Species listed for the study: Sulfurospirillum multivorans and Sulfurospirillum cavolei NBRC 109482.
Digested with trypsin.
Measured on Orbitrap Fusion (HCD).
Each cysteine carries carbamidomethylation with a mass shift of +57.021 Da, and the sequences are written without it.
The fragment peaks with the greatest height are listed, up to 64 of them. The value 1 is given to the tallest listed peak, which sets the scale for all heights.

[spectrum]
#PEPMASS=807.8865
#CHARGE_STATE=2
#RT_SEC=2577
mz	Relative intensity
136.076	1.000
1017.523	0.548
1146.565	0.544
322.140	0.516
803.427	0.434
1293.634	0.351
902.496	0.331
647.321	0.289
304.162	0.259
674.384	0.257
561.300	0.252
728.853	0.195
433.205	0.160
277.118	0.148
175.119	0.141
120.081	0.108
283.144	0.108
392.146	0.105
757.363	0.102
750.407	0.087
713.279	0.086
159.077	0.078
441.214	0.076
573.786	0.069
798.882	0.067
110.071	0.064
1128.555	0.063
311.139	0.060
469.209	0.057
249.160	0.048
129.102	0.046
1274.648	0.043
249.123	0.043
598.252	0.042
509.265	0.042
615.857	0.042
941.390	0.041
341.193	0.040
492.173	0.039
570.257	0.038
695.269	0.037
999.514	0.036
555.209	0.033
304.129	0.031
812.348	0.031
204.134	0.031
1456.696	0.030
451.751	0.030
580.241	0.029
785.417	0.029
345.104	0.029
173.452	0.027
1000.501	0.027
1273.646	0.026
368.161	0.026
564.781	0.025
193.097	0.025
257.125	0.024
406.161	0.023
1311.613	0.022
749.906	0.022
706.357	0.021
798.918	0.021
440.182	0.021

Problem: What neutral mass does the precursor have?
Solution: Multiplying (m/z − 1.00728) by 2 gives a neutral mass of 1613.758 Da.

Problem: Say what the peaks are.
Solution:
| m/z | ion |
|---|---|
| 175.12 | y1 +R |
| 304.16 | y2 +E |
| 433.21 | y3 +E |
| 561.30 | y4 +K |
| 674.38 | y5 +I |
| 803.43 | y6 +E |
| 902.50 | y7 +V |
| 451.75 | y7++ |
| 1017.52 | y8 +D |
| 509.27 | y8++ |
| 1146.57 | y9 +E |
| 573.79 | y9++ |
| 1293.63 | y10 +F |
| 647.32 | y10++ |
| 1456.70 | y11 +Y |
| 728.85 | y11++ |
| 757.36 | y12++ +G |
| 159.08 | b2 +TG |
| 322.14 | b3 +Y |
| 469.21 | b4 +F |
| 598.25 | b5 +E |
| 713.28 | b6 +D |
| 812.35 | b7 +V |
| 941.39 | b8 +E |
| 1311.61 | b11 +IKE |
| 785.42 | y6-H2O |
| 999.51 | y8-H2O |
| 1000.50 | y8-NH3 |
| 1128.56 | y9-H2O |
| 564.78 | y9-H2O++ |
| 304.13 | b3-H2O |
| 580.24 | b5-H2O |
| 695.27 | b6-H2O |
| 441.21 | a4 |
| 570.26 | a5 |
| 798.88 | precursor-H2O++ |
| 249.12 | FE-CO internal |
| 277.12 | FE internal |
| 283.14 | YF-CO internal |
| 311.14 | YF internal |
| 368.16 | GYF internal |
| 392.15 | FED internal |
| 440.18 | YFE internal |
| 555.21 | YFED internal |
| 120.08 | imm(F) |
| 136.08 | imm(Y) |

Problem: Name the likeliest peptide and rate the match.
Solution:
- TGYFEDVEIKEER [99%]

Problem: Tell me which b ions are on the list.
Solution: b2, b3, b4, b5, b6, b7, b8 and b11.

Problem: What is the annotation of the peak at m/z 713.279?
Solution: m/z 713.279: b6, the first 6 residues (TGYFED), charge 1+.

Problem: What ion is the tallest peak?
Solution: At m/z 136.076 the ion is imm(Y), which denotes the immonium ion of tyrosine.

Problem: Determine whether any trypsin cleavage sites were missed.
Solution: Yes, 1: after K10.